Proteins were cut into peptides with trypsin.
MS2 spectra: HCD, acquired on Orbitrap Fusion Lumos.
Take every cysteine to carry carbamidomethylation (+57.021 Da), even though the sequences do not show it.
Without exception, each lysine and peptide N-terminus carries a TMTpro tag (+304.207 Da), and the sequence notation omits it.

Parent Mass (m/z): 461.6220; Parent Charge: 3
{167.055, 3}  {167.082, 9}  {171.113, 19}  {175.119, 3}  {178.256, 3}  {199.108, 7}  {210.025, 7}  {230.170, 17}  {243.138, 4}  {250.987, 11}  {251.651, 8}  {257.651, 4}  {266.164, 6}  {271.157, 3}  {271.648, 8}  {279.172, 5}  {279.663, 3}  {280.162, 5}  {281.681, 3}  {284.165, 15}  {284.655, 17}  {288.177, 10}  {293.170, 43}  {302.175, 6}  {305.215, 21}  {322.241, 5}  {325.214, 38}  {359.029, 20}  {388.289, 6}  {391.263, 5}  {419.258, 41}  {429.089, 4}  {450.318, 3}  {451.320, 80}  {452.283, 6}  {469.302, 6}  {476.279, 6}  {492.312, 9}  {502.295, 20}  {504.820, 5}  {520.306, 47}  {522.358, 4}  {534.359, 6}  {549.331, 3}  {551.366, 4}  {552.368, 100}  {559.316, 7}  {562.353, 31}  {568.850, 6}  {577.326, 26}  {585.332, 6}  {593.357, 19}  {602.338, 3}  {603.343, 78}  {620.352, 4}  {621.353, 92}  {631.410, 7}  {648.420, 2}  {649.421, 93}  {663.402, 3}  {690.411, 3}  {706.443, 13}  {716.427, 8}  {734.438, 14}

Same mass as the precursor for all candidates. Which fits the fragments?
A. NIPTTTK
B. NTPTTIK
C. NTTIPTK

C: NTTIPTK.

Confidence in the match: 0.99
Assignments: 171.113 is internal PT-CO; 199.108 is internal PT; 305.215 is tag ion; 325.214 is y3 2+; 391.263 is a1; 419.258 is b1; 451.320 is y1; 492.312 is a2; 502.295 is b2-H2O; 520.306 is b2; 534.359 is y2-H2O; 552.368 is y2; 593.357 is a3; 603.343 is b3-H2O; 621.353 is b3; 631.410 is y3-H2O; 649.421 is y3; 706.443 is a4; 716.427 is b4-H2O; 734.438 is b4